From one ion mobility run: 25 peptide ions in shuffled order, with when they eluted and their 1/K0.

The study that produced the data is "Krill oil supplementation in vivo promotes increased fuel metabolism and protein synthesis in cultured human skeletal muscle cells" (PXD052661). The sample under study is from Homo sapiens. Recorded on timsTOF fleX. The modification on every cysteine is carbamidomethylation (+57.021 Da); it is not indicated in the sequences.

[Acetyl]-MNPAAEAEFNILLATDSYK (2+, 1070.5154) RT 59.8 min; 1/K0 = 1.175
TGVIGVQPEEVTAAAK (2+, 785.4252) RT 26.0 min; 1/K0 = 1.014
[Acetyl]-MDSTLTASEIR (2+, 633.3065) RT 31.6 min; 1/K0 = 0.889
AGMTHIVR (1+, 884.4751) RT 8.3 min; 1/K0 = 1.249
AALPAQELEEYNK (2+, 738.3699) RT 24.4 min; 1/K0 = 0.915
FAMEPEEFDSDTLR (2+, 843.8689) RT 33.4 min; 1/K0 = 0.960
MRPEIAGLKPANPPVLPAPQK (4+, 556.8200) RT 27.3 min; 1/K0 = 0.875
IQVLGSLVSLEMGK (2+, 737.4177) RT 45.8 min; 1/K0 = 0.921
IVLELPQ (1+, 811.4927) RT 37.7 min; 1/K0 = 1.198
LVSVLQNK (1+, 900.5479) RT 17.1 min; 1/K0 = 1.267
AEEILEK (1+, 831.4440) RT 11.2 min; 1/K0 = 1.205
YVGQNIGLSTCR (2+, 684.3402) RT 19.9 min; 1/K0 = 0.874
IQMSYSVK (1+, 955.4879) RT 16.8 min; 1/K0 = 1.271
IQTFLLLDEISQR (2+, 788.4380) RT 48.8 min; 1/K0 = 0.949
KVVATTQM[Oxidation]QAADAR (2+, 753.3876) RT 7.6 min; 1/K0 = 0.911
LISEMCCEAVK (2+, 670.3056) RT 19.2 min; 1/K0 = 0.869
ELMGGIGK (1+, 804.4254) RT 16.8 min; 1/K0 = 1.180
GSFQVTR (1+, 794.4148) RT 10.6 min; 1/K0 = 1.167
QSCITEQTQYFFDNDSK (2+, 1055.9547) RT 30.8 min; 1/K0 = 1.049
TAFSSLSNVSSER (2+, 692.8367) RT 21.0 min; 1/K0 = 0.886
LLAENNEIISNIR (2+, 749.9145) RT 29.7 min; 1/K0 = 0.918
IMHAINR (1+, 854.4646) RT 7.8 min; 1/K0 = 1.216
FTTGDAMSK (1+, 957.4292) RT 10.9 min; 1/K0 = 1.271
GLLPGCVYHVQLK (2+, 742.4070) RT 30.0 min; 1/K0 = 0.968
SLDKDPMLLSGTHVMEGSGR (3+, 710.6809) RT 25.1 min; 1/K0 = 0.880